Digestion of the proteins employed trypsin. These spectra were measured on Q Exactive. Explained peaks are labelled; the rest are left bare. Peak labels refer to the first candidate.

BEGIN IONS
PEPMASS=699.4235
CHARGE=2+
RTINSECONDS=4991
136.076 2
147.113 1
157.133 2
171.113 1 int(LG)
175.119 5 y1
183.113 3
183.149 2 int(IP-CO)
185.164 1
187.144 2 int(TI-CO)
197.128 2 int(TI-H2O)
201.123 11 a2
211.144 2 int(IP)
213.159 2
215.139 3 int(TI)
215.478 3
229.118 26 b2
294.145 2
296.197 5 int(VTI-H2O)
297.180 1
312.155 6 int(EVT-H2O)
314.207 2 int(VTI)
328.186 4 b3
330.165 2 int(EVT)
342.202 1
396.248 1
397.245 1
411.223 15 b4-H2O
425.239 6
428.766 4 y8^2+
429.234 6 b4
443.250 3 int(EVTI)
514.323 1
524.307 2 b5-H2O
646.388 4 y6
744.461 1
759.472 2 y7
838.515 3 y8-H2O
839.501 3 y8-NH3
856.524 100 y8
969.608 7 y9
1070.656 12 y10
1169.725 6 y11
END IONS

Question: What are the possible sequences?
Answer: VEVTIPLGSITLR
Assignment confidence: 0.99
Next best: none in contention

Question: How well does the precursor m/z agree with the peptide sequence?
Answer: Calc. m/z 699.4218, error +2.5 ppm.

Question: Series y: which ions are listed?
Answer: y1, y6, y7, y8, y9, y10 and y11.

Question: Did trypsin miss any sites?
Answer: No missed cleavages.

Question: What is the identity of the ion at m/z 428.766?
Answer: m/z 428.766 = y8^2+; the last 8 residues (PLGSITLR), charge 2+.